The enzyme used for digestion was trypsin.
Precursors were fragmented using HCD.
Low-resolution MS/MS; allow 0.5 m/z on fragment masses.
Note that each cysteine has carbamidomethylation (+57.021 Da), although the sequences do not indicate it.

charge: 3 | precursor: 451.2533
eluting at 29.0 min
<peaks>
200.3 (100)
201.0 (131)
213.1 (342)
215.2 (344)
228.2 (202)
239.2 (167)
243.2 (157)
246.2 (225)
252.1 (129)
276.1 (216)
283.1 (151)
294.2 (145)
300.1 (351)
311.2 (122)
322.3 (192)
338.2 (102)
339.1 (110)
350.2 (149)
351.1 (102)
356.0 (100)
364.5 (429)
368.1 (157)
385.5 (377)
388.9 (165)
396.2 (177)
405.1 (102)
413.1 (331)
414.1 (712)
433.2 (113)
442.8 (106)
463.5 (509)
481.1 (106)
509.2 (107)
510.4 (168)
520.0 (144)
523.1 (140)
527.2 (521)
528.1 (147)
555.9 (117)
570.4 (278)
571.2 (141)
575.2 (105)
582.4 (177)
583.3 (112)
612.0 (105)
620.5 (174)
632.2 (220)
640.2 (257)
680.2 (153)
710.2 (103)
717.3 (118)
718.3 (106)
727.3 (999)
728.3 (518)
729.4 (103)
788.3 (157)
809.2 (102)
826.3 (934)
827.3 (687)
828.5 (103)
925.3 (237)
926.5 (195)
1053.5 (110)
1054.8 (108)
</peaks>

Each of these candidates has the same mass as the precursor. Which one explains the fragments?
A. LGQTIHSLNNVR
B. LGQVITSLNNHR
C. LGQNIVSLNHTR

C (LGQNIVSLNHTR). Compare the matched b and y ions: 3 for A, 4 for B and 9 for C.

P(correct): 0.99
Interpreted peaks:
y2+ 276.1
y4+ 527.2
y5+ 640.2
y6+ 727.3
y6++ 364.5
y7+ 826.3
y7++ 414.1
y9+ 1053.5
y3+ or b4+ 413.1
b5-NH3+ or y4-H2O+ 509.2
y4+ 13C 528.1
y6+ 13C 728.3